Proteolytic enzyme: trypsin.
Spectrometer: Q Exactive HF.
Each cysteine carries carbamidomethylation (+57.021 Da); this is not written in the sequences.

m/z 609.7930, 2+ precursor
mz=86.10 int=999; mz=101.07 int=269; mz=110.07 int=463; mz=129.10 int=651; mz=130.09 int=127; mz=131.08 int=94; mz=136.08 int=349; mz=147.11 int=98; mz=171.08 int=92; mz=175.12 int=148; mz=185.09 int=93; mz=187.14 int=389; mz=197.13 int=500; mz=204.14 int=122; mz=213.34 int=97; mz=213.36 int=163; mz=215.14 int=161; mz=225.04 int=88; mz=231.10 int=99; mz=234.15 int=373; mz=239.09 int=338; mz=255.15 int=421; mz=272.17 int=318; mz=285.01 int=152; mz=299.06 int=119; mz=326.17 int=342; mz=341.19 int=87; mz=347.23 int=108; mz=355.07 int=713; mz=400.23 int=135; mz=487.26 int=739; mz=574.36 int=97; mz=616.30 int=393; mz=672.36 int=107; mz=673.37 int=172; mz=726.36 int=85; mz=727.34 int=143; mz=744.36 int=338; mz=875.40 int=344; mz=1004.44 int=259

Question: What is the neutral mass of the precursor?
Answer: Subtract 1.00728 from the m/z and multiply the result by 2: 1217.571 Da.

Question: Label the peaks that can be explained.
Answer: 175.12 (y1), 272.17 (y2), 400.23 (y4), 487.26 (y5), 616.30 (y6), 744.36 (y7), 875.40 (y8), 1004.44 (y9), 215.14 (b2), 255.15 (y2-NH3), 726.36 (y7-H2O), 727.34 (y7-NH3), 197.13 (b2-H2O), 326.17 (b3-H2O), 187.14 (a2), 231.10 (internal TE), 86.10 (imm(L/I)), 101.07 (imm(Q))

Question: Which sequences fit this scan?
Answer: LTEMQESGAPR
Confidence: secure, 99%

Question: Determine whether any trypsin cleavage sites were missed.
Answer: It has none.

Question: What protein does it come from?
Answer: Small ribosomal subunit protein uS3 (rpsC, A0A1I7NCT6, Hyphomicrobium facile), residues 219 to 229.

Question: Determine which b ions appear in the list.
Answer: b2.